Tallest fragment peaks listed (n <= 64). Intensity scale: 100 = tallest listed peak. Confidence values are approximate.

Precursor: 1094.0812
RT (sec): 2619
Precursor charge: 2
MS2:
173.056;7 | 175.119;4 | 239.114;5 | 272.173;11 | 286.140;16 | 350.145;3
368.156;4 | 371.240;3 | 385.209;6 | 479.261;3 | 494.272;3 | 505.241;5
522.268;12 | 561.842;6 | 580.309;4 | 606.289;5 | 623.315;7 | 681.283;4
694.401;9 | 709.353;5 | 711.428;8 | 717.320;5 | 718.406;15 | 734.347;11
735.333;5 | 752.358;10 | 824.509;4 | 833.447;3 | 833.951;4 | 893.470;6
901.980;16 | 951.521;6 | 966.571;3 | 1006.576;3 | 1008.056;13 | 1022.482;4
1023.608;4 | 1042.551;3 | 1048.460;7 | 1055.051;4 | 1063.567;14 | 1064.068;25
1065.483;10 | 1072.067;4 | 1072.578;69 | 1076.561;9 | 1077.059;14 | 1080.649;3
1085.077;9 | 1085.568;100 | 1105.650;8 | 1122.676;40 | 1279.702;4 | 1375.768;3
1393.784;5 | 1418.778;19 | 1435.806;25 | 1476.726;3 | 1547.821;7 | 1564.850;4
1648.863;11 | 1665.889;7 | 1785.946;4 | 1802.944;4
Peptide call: (+43.01)-ELVHTEPTDVAQLPSRVPR [confident]
Calculated mass: 2186.1444 Da; Protein: Twinfilin-2 (TWF2, Q6IBS0); Precursor neutral mass: 2186.148 Da
Peaks accounted for:
m/z 173.056: b1
m/z 175.119: y1
m/z 239.114: int. HT
m/z 272.173: y2
m/z 286.140: b2
m/z 350.145: int. HTE-H2O
m/z 368.156: int. HTE
m/z 371.240: y3
m/z 385.209: b3
m/z 494.272: a4
m/z 522.268: b4
m/z 561.842: y10++
m/z 623.315: b5
m/z 694.401: y6-NH3
m/z 711.428: y6
m/z 718.406: y13++
m/z 734.347: b6-H2O
m/z 752.358: b6
m/z 824.509: y7
m/z 833.447: y15++
m/z 833.951: y15++ M+1
m/z 893.470: y16-NH3++
m/z 901.980: y16++
m/z 951.521: y17++
m/z 1006.576: y9-NH3
m/z 1008.056: y18++
m/z 1023.608: y9
m/z 1065.483: b9
m/z 1085.077: p-H2O++
m/z 1085.568: p-NH3++
m/z 1105.650: y10-NH3
m/z 1122.676: y10
m/z 1418.778: y13-NH3
m/z 1435.806: y13
m/z 1476.726: b13
m/z 1547.821: y14-NH3
m/z 1564.850: y14
m/z 1648.863: y15-NH3
m/z 1665.889: y15
m/z 1802.944: y16

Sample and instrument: Taxon: Homo sapiens. Sample details: clinical group: histologically normal; time: adult; material: natural killer cells; extract: basic reversed-phase peptide fractionation; method: basic reversed-phase fractionation, LTQ Orbitrap Elite; fraction: 14. Fragmentation by HCD.